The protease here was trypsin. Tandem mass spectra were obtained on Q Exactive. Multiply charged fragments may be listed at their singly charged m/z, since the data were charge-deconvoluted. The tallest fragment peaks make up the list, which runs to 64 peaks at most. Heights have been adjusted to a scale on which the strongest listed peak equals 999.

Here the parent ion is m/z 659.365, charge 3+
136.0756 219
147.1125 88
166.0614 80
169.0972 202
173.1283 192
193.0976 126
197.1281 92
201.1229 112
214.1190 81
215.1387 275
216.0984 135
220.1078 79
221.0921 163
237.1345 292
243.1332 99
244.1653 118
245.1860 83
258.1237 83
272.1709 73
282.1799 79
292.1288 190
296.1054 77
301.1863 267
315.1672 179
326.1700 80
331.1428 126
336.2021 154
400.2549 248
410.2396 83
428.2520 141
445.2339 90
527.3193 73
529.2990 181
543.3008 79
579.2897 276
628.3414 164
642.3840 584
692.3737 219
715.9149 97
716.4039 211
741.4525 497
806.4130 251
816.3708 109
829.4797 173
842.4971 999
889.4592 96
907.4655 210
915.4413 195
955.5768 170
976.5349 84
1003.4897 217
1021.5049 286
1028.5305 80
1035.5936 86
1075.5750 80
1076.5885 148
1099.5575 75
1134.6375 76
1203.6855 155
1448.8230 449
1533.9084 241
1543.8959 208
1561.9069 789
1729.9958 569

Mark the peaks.
147.1125 y1 | 244.1653 y2 | 301.1863 y3 | 400.2549 y4 | 529.2990 y5 | 642.3840 y6 | 741.4525 y7 | 842.4971 y8 | 955.5768 y9 | 237.1345 b2 | 336.2021 b3 | 579.2897 b5 | 692.3737 b6 | 806.4130 b7 | 907.4655 b8 | 1021.5049 b9 | 889.4592 b8-H2O | 445.2339 b8-H2O^2+ | 1003.4897 b9-H2O | 173.1283 int. TV-CO | 197.1281 int. IT-H2O | 201.1229 int. TV | 215.1387 int. IT | 216.0984 int. NT | 243.1332 int. LE | 428.2520 int. NITV

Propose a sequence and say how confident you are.
VHVQDLNTNITVLEVGPK
How sure: 0.99

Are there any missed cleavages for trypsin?
No missed cleavages.

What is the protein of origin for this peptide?
Major vault protein (NEMVEDRAFT_v1g238247, A7RH80), residues 13 to 30.

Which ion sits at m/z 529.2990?
m/z 529.2990: y5, the last 5 residues (EVGPK), charge 1+.

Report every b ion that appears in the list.
b2, b3, b5, b6, b7, b8 and b9.